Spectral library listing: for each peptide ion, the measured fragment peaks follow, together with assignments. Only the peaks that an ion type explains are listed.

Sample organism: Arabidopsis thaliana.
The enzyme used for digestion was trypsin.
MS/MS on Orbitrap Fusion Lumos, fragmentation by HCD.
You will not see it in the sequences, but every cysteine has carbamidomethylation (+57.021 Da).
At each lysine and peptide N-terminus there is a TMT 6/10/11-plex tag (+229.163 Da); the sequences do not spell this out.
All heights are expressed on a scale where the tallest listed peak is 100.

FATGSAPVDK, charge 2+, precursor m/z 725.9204
230.170   100 (intact tag)
349.244   7 (a1+)
376.276   63 (y1+)
377.239   14 (b1+)
448.276   19 (b2+)
491.302   8 (y2+)
549.325   7 (b3+)
687.425   44 (y4+)
693.379   21 (b5+)
717.408   11 (prec-NH3++)
736.422   11 (a6+)
758.464   7 (y5+)
764.414   18 (b6+)
845.499   7 (y6+)
902.516   9 (y7+)
1003.562   12 (y8+)
1075.565   18 (b9+)
Chance of being right: 0.99

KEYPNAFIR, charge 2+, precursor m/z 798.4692
175.119   100 (y1+)
230.171   76 (intact tag)
288.204   9 (y2+)
418.247   9 (y3-NH3+)
435.275   8 (y3+)
506.311   9 (y4+)
545.820   46 (b5++)
559.432   9 (a1+)
581.339   82 (b6++)
587.430   26 (b1+)
654.874   83 (b7++)
688.478   16 (a2+)
711.413   27 (b8++)
716.473   47 (b2+)
717.405   28 (y6+)
789.466   13 (prec-H2O++)
789.959   80 (prec-NH3++)
851.543   14 (a3+)
879.536   36 (b3+)
880.469   46 (y7+)
1009.513   27 (y8+)
1090.630   18 (b5+)
1133.673   10 (a6+)
1161.668   23 (b6+)
1308.741   22 (b7+)
1309.738   30 (b7+ M+1)
Chance of being right: 0.99

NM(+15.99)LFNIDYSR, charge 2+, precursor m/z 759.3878
120.081   3 (immonium F)
136.076   6 (immonium Y)
175.119   12 (y1+)
230.170   24 (intact tag)
245.124   4 (y2-NH3+)
262.151   3 (y2+)
316.218   5 (a1+)
344.213   6 (b1+)
425.214   21 (y3+)
540.244   3 (y4+)
540.335   5 (b3-CH4SO+)
687.399   4 (b4-CH4SO+)
727.386   100 (prec-CH4SO++)
801.447   5 (b5-CH4SO+)
914.435   4 (y7+)
1027.523   4 (y8+)
1029.555   16 (b7-CH4SO+)
1093.553   4 (b7+)
1110.558   4 (y9-CH4SO+)
Chance of being right: 0.99

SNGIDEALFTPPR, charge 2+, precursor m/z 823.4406
120.081   15 (immonium F)
175.119   19 (y1+)
230.170   100 (intact tag)
255.145   9 (y2-NH3+)
272.172   8 (y2+)
317.202   23 (b1+)
352.198   54 (y3-NH3+)
369.224   42 (y3+)
431.245   11 (b2+)
470.272   11 (y4+)
488.268   7 (b3+)
573.357   13 (a4+)
601.350   10 (b4+)
617.342   10 (y5+)
716.377   61 (b5+)
730.424   8 (y6+)
814.433   37 (prec-H2O++)
814.930   53 (prec-NH3++)
845.419   31 (b6+)
916.457   43 (b7+)
930.504   66 (y8+)
1029.541   41 (b8+)
1045.530   20 (y9+)
1158.616   9 (y10+)
1176.608   35 (b9+)
1215.635   18 (y11+)
1259.644   14 (b10-H2O+)
1277.654   25 (b10+)
1329.678   19 (y12+)
Chance of being right: 0.99